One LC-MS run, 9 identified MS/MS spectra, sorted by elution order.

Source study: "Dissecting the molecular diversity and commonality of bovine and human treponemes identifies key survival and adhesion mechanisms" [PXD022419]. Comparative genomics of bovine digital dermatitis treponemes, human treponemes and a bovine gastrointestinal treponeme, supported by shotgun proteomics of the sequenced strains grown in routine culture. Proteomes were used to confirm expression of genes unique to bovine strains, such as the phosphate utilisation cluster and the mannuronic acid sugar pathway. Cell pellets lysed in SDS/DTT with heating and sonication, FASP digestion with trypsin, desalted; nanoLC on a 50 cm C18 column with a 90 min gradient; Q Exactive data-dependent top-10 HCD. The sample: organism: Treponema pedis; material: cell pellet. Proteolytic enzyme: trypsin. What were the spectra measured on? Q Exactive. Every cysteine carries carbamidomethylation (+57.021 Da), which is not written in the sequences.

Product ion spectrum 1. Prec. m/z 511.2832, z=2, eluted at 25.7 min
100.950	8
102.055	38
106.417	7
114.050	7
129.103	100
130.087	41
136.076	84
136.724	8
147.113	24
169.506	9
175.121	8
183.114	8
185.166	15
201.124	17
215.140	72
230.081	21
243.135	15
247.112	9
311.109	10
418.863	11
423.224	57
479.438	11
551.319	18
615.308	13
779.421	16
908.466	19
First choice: IEEVKFEK
Assignment confidence: very high, 99%
Molecular formula: C47H76N10O15
Peaks accounted for: y1 (147.113); y3 (423.224); y4 (551.319); y6 (779.421); y7 (908.466); b2 (243.135); y1-H2O (129.103); y1-NH3 (130.087); a2 (215.140); E immonium (102.055)

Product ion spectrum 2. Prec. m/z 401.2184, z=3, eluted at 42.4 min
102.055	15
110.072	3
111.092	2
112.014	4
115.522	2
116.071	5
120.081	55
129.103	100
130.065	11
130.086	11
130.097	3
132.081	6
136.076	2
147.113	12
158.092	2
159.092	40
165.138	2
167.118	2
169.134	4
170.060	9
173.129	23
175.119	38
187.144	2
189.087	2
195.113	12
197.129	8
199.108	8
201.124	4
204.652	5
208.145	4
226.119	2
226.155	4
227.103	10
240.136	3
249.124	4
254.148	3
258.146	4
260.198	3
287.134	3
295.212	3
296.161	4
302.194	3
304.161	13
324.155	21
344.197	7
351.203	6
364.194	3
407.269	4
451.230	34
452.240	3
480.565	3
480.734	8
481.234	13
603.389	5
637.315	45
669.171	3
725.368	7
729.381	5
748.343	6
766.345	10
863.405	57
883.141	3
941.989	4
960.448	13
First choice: IKPPEWFER
Assignment confidence: very high, 99%
Molecular formula: C58H84N14O14
Peaks accounted for: y1 (175.119); y2 (304.161); y3 (451.230); y3^2 (226.119); y4 (637.315); y5 (766.345); y6 (863.405); y7 (960.448); y7^2 (480.734); y1-NH3 (158.092); y2-NH3 (287.134); y5-H2O (748.343); internal-PP-CO (167.118); internal-PP (195.113); internal-PE-CO (199.108); internal-KP (226.155); internal-PE (227.103); internal-PPE (324.155); E immonium (102.055); F immonium (120.081); W immonium (159.092)

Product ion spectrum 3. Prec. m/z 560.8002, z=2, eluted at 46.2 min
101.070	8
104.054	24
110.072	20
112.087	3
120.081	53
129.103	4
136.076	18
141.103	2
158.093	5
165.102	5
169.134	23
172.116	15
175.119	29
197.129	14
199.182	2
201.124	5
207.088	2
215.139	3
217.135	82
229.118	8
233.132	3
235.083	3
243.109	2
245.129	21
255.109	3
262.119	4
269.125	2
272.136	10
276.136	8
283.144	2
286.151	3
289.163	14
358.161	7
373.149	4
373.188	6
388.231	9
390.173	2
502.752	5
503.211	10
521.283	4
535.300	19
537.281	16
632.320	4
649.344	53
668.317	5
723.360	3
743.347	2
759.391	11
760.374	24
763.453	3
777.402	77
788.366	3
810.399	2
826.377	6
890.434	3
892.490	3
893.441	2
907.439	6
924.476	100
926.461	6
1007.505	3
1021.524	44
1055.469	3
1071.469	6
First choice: VPFQNFVNR
Assignment confidence: very high, 99%
Molecular formula: C52H77N15O13
Peaks accounted for: y1 (175.119); y2 (289.163); y3 (388.231); y4 (535.300); y5 (649.344); y6 (777.402); y7 (924.476); y8 (1021.524); b2 (197.129); y1-NH3 (158.093); y2-NH3 (272.136); y5-NH3 (632.320); y6-NH3 (760.374); y7-NH3 (907.439); y8-NH3^2 (502.752); a2 (169.134); internal-PF-CO (217.135); internal-QN (243.109); internal-PF (245.129); internal-NF (262.119); internal-FQ (276.136); internal-PFQ (373.188); Q immonium (101.070); R-NH3 immonium (112.087); F immonium (120.081)
Looks chimeric with: MIINHNM[Oxidation]SAMFAQR/3 at m/z 560.60, with y4 (521.283); b6 (723.360); y7 (810.399); y9 (1071.469)

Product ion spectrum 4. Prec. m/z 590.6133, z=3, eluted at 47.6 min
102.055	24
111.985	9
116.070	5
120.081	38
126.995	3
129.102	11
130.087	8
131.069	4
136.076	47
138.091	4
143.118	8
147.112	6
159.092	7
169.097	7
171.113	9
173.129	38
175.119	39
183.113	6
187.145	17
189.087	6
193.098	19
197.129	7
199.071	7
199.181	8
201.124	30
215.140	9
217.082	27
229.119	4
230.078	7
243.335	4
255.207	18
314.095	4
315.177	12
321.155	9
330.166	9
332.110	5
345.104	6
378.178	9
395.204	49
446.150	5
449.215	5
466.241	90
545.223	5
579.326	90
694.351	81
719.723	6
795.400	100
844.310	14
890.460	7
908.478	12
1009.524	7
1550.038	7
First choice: VTDDNSETLTDLAGYR
Assignment confidence: very high, 99%
Molecular formula: C73H116N20O31
Peaks accounted for: y1 (175.119); y3 (395.204); y4 (466.241); y5 (579.326); y6 (694.351); y7 (795.400); y8 (908.478); y9 (1009.524); b2 (201.124); b5 (545.223); y2-NH3 (321.155); y3-NH3 (378.178); y4-NH3 (449.215); b2-H2O (183.113); a2 (173.129); internal-TL-CO (187.145); internal-TD-CO (189.087); internal-TL-H2O (197.129); internal-TD-H2O (199.071); internal-TL (215.140); internal-TD (217.082); internal-DL (229.119); internal-DN (230.078); internal-LTD (330.166); internal-TDD (332.110); internal-DDN (345.104); internal-TDDN (446.150); E immonium (102.055); Y immonium (136.076)

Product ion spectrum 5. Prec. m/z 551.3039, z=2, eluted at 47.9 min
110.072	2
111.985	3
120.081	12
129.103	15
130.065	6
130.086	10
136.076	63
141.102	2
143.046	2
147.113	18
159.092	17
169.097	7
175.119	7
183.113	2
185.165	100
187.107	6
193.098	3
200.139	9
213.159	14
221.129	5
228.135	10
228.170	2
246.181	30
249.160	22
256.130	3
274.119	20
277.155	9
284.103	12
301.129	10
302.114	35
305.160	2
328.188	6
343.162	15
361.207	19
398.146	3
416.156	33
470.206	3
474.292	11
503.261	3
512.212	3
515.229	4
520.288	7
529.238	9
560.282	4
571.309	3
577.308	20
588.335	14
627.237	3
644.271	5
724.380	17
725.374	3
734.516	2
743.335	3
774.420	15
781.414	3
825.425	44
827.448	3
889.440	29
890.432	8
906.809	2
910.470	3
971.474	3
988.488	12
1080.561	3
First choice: LVDWNIDVK
Assignment confidence: very high, 99%
Molecular formula: C51H80N12O15
Peaks accounted for: y1 (147.113); y2 (246.181); y3 (361.207); y4 (474.292); y5 (588.335); y6 (774.420); y7 (889.440); b2 (213.159); b3 (328.188); y1-H2O (129.103); y1-NH3 (130.086); y2-H2O (228.170); y5-NH3 (571.309); y8-NH3 (971.474); a2 (185.165); internal-NID (343.162); internal-DWN (416.156); internal-VDWN (515.229); internal-DWNI (529.238); W immonium (159.092)
Looks chimeric with: IYTFGPTFR/2 at m/z 551.29, with y1 (175.119); b2 (277.155); y4 (520.288); y5 (577.308); y6 (724.380); y7 (825.425); y8 (988.488)

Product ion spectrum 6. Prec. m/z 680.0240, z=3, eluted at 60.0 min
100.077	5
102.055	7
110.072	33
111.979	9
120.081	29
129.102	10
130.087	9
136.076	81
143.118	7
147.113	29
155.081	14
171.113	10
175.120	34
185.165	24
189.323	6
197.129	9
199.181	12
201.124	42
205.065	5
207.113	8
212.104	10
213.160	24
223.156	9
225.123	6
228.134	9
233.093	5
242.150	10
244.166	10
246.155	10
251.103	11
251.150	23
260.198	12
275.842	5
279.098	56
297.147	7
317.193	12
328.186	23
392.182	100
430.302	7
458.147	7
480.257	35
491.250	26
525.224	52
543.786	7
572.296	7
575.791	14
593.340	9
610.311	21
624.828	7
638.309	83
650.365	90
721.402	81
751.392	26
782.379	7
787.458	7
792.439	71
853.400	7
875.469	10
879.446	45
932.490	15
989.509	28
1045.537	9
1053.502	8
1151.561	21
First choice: YDLVIIGGGPGGM[Oxidation]AAGIYAAR
Assignment confidence: very high, 99%
Molecular formula: C91H144N24O27S
Peaks accounted for: y1 (175.120); y2 (246.155); y3 (317.193); y4 (480.257); y5 (593.340); y6 (650.365); y7 (721.402); y8 (792.439); y11 (1053.502); y12^2 (575.791); b2 (279.098); b3 (392.182); b4 (491.250); y9-CH4SO (875.469); y10-CH4SO (932.490); y12-CH4SO^2 (543.786); a2 (251.103); internal-IG-CO (143.118); internal-GP (155.081); internal-IG (171.113); internal-LV-CO (185.165); internal-GM[Oxidation] (205.065); internal-GGP (212.104); internal-LV (213.160); internal-IGG (228.134); internal-AGI (242.150); internal-DLV (328.186); Y immonium (136.076)

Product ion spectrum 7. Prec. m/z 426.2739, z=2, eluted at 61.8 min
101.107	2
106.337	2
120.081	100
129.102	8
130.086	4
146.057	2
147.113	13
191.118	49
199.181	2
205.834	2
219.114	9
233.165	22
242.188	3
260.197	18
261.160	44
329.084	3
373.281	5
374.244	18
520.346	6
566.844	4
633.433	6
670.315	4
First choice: AFLFLLK
Assignment confidence: very high, 99%
Molecular formula: C45H70N8O8
Peaks accounted for: y1 (147.113); y2 (260.197); y3 (373.281); y4 (520.346); y5 (633.433); b2 (219.114); y1-H2O (129.102); y1-NH3 (130.086); y2-H2O (242.188); a2 (191.118); internal-FL-CO (233.165); internal-FL (261.160); internal-LFL (374.244); K immonium (101.107); F immonium (120.081)

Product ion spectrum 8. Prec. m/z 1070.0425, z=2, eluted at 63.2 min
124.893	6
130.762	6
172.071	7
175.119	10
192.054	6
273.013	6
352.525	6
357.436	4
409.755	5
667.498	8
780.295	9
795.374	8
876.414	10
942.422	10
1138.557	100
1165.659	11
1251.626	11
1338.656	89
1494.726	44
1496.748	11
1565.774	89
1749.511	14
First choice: TSTGNIAGVSIPVFSGAEFER
Assignment confidence: high, 90%
Molecular formula: C94H147N25O32
Peaks accounted for: y1 (175.119); y7 (795.374); y8 (942.422); y10 (1138.557); y11 (1251.626); y12 (1338.656); y14 (1494.726); y15 (1565.774); internal-GN (172.071)

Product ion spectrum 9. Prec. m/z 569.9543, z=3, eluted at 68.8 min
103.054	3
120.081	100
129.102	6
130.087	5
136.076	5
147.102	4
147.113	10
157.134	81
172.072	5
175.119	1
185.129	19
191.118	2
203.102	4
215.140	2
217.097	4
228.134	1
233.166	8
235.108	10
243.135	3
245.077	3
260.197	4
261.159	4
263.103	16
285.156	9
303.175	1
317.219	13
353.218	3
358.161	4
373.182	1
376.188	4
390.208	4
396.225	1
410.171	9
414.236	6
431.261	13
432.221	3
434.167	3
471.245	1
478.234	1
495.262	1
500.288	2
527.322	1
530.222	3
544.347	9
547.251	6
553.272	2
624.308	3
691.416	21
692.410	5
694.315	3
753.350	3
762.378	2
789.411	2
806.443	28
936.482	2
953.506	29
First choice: LEIDELLEEAYSQR
Assignment confidence: high, 90%
Molecular formula: C74H118N18O28
Peaks accounted for: y1 (175.119); y2 (303.175); y3 (390.208); y4 (553.272); y5 (624.308); y6 (753.350); b2 (243.135); b4 (471.245); y3-NH3 (373.182); a2 (215.140); Y immonium (136.076)
Looks chimeric with: ALFDFLNGIK/2 at m/z 569.32, with y1 (147.113); b2 (185.129); y2 (260.197); y3 (317.219); y4 (431.261); y5 (544.347); y6 (691.416); y7 (806.443); y8 (953.506)